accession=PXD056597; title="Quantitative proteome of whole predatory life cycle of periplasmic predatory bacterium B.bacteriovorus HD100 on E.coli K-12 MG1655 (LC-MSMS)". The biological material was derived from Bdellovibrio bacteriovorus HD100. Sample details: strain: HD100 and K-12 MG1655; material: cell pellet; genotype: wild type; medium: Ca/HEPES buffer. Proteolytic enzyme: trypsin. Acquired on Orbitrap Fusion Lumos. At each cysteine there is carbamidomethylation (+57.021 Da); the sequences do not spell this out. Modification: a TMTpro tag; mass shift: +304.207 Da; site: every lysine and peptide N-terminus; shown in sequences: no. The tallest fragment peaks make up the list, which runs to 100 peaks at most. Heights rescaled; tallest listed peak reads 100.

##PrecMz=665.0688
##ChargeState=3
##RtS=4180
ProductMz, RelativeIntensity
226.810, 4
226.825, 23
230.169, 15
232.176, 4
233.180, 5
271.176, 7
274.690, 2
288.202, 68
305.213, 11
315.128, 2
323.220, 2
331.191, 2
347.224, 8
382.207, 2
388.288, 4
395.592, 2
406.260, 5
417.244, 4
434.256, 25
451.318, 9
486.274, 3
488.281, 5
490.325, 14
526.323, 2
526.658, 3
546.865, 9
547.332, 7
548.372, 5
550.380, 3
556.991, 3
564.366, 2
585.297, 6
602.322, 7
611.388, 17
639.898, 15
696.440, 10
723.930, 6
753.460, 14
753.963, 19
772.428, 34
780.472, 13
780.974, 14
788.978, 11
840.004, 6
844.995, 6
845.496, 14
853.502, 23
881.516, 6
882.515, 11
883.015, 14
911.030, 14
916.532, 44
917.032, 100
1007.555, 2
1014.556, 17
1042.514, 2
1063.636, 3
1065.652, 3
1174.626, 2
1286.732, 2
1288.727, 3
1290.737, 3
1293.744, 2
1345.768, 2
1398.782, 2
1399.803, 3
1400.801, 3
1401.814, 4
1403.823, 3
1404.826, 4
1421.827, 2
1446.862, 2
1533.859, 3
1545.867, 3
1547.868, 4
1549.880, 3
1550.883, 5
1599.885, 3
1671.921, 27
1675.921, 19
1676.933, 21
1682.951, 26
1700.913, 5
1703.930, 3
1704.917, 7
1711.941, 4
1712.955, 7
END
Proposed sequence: ELKLEGLNAEIR [0.99]
Molecular formula: C76[13C]14H155N19[15N]4O26 | Precursor mass error: -1.0 ppm | Bond coverage: 10 of 11 | Species: Bdellovibrio bacteriovorus | Residues whose order the peaks leave open: I11-R12
Peak identities:
y2-NH3 271.176
y2 288.202
whole tag 305.213
NAE internal 315.128
a1 406.260
y3 417.244
b1 434.256
y4 488.281
b3(2+) 490.325
b4(2+) 546.865
y5-NH3 585.297
y5 602.322
b5(2+) 611.388
b6(2+) 639.898
b7(2+) 696.440
y10(2+) 723.930
b8(2+) 753.460
b8(2+) 13C 753.963
y7 772.428
y11(2+) 780.472
y11(2+) 13C 780.974
b9(2+) 788.978
b10-NH3(2+) 844.995
b10(2+) 853.502
y9 1014.556
y10 1446.862